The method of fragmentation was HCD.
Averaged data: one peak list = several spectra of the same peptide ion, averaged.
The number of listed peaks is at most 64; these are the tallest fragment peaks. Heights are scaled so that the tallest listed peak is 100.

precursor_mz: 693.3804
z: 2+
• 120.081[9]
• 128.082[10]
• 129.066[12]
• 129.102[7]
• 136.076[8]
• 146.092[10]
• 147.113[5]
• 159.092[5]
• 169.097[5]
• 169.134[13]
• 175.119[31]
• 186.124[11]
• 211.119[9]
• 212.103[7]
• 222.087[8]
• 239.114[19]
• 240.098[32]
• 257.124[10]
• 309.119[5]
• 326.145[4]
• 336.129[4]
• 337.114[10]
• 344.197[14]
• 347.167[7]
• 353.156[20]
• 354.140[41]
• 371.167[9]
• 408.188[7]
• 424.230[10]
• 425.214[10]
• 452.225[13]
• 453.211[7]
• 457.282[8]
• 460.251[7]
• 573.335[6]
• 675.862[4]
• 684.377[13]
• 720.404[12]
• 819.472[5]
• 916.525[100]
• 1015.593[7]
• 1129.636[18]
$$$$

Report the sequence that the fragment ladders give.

The precursor has m/z 693.3804 and charge 2+, which gives a neutral mass of 1384.746 Da.

From a start of water plus a proton (19.018), the y ions read from the C-terminal end:
y1 175.119: +156.101 = R
y3 347.167: +172.048 = a mass that would fit D + G
y4 460.251: +113.084 = L/I
y5 573.335: +113.084 = L/I
y6 720.404: +147.069 = F
y7 819.472: +99.068 = V
y8 916.525: +97.053 = P
y9 1015.593: +99.068 = V
y10 1129.636: +114.043 = N
From the final y ion to the full peptide (MH+): 256.12 = perhaps Q + Q

The b ladder begins at 1.007 (a proton) and is read from the N-terminus:
b2 257.124: +256.117 = perhaps Q + Q
b3 371.167: +114.043 = N

These steps get as far as <gap 256.117>NVPVFLL<gap 172.048>R, leaving the gaps open. L is written for L/I.

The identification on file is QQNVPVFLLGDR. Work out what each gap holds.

The gap of 256.117 is QQ, calculated 256.117.
The gap of 172.048 is GD, calculated 172.048.
Whole peptide: calculated 1384.746 Da, measured 1384.746.

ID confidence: 99%
Peak assignments: {"120.081": "imm(F)", "175.119": "y1", "239.114": "b2-H2O", "240.098": "b2-NH3", "257.124": "b2", "344.197": "internal PVF", "347.167": "y3", "353.156": "b3-H2O", "354.140": "b3-NH3", "371.167": "b3", "452.225": "b4-H2O", "453.211": "b4-NH3", "457.282": "internal PVFL", "460.251": "y4", "573.335": "y5", "684.377": "precursor-H2O^2", "720.404": "y6", "819.472": "y7", "916.525": "y8", "1015.593": "y9", "1129.636": "y10"}